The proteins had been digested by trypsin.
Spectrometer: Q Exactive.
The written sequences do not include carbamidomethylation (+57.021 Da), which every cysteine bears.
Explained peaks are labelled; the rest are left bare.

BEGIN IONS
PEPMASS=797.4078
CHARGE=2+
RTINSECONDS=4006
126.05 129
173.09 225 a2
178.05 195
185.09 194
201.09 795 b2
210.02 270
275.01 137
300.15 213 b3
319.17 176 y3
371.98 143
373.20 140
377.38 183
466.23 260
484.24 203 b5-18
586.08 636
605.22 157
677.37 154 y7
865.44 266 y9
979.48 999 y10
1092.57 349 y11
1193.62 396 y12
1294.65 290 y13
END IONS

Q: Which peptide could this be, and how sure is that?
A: AEVTTINSTTASVSGR
Confidence: confident, 99%

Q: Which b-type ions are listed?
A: b2 and b3.